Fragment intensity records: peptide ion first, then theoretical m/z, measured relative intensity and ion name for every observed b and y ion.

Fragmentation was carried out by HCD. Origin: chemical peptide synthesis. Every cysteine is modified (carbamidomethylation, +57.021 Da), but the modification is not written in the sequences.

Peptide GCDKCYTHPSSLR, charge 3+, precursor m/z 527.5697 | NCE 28
175.1190|0.04 y(1);218.0594|0.08 b(2)
280.1635|0.36 y(5)++;288.2030|0.01 y(2)
311.1096|0.01 b(5)++;333.0863|0.03 b(3)
348.6930|0.09 y(6)++;375.2350|0.02 y(3)
392.6413|0.01 b(6)++;399.2169|0.02 y(7)++
443.1651|0.02 b(7)++;461.1813|0.01 b(4)
462.2671|0.08 y(4);480.7485|0.03 y(8)++
511.6946|0.35 b(8)++;559.3198|1.00 y(5)
560.7639|0.17 y(9)++;603.7369|0.01 b(10)++
621.2119|0.02 b(5);624.8113|0.11 y(10)++
647.2530|0.01 b(11)++;682.3248|0.25 y(11)++
696.3787|0.05 y(6);703.7950|0.01 b(12)++
784.2753|0.03 b(6);797.4265|0.02 y(7)
885.3229|0.10 b(7);960.4897|0.01 y(8)
1022.3818|0.06 b(8);1120.5204|0.01 y(9)

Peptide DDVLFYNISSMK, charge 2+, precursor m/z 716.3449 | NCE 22
231.0612|0.16 b(2);330.1296|0.77 b(3)
365.1853|0.10 y(3);443.2137|0.47 b(4)
452.2173|0.14 y(4);590.2820|0.13 b(5)
601.3179|0.14 y(10)++;679.3444|0.15 y(6)
842.4077|0.69 y(7);989.4761|1.00 y(8)
1102.5602|0.55 y(9);1201.6285|0.11 y(10)

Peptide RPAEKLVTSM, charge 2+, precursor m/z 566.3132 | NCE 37
150.0583|0.67 y(1);237.0903|0.95 y(2)
254.1611|0.09 b(2);291.6715|0.03 b(5)++
325.1983|0.10 b(3);338.1380|0.19 y(3)
348.2136|0.35 b(6)++;397.7478|0.29 b(7)++
437.2065|0.04 y(4);448.2716|0.10 b(8)++
454.2408|0.60 b(4);491.7876|0.14 b(9)++
582.3358|0.92 b(5);695.4199|1.00 b(6)
794.4883|0.78 b(7);895.5359|0.13 b(8)
975.5179|0.02 y(9);982.5680|0.03 b(9)

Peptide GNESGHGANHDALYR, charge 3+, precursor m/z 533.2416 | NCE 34
172.0717|0.61 b(2);175.1190|0.28 y(1)
301.1143|0.19 b(3);338.1823|0.13 y(2)
387.6983|0.33 y(6)++;444.7198|0.09 y(7)++
451.2664|0.13 y(3);508.7491|0.55 y(9)++
522.3035|0.62 y(4);538.7106|0.20 b(11)++
577.2785|0.42 y(10)++;605.7892|0.71 y(11)++
637.3304|0.77 y(5);649.3052|1.00 y(12)++
713.8265|0.63 y(13)++;774.3893|0.12 y(6)
824.3282|0.10 b(9);888.4323|0.16 y(7)
1016.4908|0.33 y(9)

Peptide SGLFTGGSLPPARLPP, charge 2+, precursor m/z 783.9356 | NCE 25
116.0706|0.05 y(1);213.1234|0.56 y(2)
258.1448|0.14 b(3);326.2074|0.06 y(3)
405.2133|0.08 b(4);482.3085|0.06 y(4)
506.2609|0.08 b(5);621.3355|0.08 b(13)++
650.3984|0.09 y(6);655.3668|0.07 y(13)++
677.8775|0.11 b(14)++;707.3359|0.05 b(8)
726.4039|0.17 b(15)++;747.4512|1.00 y(7)
820.4199|0.14 b(9);860.5353|0.09 y(8)
1004.5887|0.10 y(10);1061.6102|0.18 y(11)
1162.6578|0.11 y(12);1241.6637|0.06 b(13)
1354.7478|0.34 b(14)

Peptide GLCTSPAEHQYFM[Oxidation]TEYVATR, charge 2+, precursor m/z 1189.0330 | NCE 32
175.1190|0.43 y(1);331.1435|0.54 b(3)
347.2037|0.82 y(3);446.2722|0.26 y(4)
609.3355|0.46 y(5);738.3781|0.24 y(6)
781.3588|0.41 y(12)++;816.3557|0.32 b(8)
839.4258|0.37 y(7);929.9250|1.00 y(15)++
953.4146|0.62 b(9);973.4411|0.42 y(16)++
986.4612|0.41 y(8);1023.9649|0.37 y(17)++
1081.4731|0.33 b(10);1103.9802|0.31 y(18)++
1133.5295|0.32 y(9);1244.5365|0.37 b(11)
1296.5929|0.53 y(10);1424.6515|0.40 y(11)
1561.7104|0.40 y(12)

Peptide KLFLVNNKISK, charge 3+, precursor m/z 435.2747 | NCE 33
147.1128|0.47 y(1);234.1448|0.96 y(2)
242.1863|0.22 b(2);295.1870|0.04 y(5)++
347.2289|0.57 y(3);352.2085|0.07 y(6)++
389.2547|0.31 b(3);401.7427|0.16 y(7)++
458.2847|0.16 y(8)++;475.3239|0.33 y(4)
502.3388|0.66 b(4);531.8190|0.14 y(9)++
588.3610|0.07 y(10)++;589.3668|0.43 y(5)
601.4072|0.21 b(5);703.4097|1.00 y(6)
802.4781|0.82 y(7);829.4930|0.10 b(7)
915.5622|0.35 y(8);1062.6306|0.05 y(9)

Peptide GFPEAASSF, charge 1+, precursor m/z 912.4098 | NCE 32
166.0863|0.13 y(1);205.0972|0.05 b(2)
253.1183|0.21 y(2);302.1499|0.12 b(3)
340.1503|0.23 y(3);411.1874|0.12 y(4)
431.1925|0.23 b(4);482.2245|0.13 y(5)
502.2296|0.48 b(5);573.2667|0.43 b(6)
660.2988|0.14 b(7);708.3199|1.00 y(7)

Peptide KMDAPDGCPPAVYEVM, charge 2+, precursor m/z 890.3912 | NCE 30
150.0583|0.32 y(1);249.1267|0.64 y(2)
438.1729|0.07 b(8)++;446.2068|0.25 b(4)
486.6993|0.14 b(9)++;535.2257|0.23 b(10)++
570.7443|0.53 b(11)++;620.2784|0.46 b(12)++
701.8101|0.31 b(13)++;766.3314|0.23 b(14)++
875.3386|1.00 b(8);905.4437|0.43 y(8)
1140.4812|0.50 b(11);1239.5497|0.91 b(12)
1402.6130|0.19 b(13);1531.6555|0.09 b(14)